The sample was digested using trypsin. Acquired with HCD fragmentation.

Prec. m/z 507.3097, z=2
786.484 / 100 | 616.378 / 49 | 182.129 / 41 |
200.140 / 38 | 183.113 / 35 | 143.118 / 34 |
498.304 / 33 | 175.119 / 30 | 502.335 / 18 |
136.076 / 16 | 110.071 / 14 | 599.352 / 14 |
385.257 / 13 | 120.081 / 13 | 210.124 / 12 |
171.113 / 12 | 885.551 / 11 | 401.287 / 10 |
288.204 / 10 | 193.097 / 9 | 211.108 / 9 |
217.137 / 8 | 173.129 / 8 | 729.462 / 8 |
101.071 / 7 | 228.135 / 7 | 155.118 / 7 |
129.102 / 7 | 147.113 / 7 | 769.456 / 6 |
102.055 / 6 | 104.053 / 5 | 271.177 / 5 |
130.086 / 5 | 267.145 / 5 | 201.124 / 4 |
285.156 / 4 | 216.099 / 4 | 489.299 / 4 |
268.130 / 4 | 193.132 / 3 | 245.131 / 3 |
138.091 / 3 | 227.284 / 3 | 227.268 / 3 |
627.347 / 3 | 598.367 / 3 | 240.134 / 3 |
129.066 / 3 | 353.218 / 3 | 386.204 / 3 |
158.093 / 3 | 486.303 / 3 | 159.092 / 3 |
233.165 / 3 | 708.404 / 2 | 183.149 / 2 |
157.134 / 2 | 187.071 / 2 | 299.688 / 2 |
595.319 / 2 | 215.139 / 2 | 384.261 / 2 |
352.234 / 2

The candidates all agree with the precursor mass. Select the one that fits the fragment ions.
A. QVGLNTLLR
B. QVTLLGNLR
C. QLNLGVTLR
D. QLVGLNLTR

QVGLNTLLR, choice A. b and y ion matches: 10 for A, 5 for B, 3 for C and 3 for D.

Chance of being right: 0.99
Matched peaks: 101.071 a1 | 143.118 int. GL-CO | 158.093 y1-NH3 | 171.113 int. GL | 175.119 y1 | 200.140 a2 | 210.124 b2-H2O | 211.108 b2-NH3 | 215.139 int. TL | 216.099 int. NT | 228.135 b2 | 267.145 b3-H2O | 268.130 b3-NH3 | 271.177 y2-NH3 | 285.156 b3 | 288.204 y2 | 299.688 y5-H2O++ | 384.261 y3-NH3 | 386.204 int. GLNT | 401.287 y3 | 498.304 prec-H2O++ | 502.335 y4 | 595.319 b6-H2O | 598.367 y5-H2O | 599.352 y5-NH3 | 616.378 y5 | 708.404 b7-H2O | 729.462 y6 | 769.456 y7-NH3 | 786.484 y7 | 885.551 y8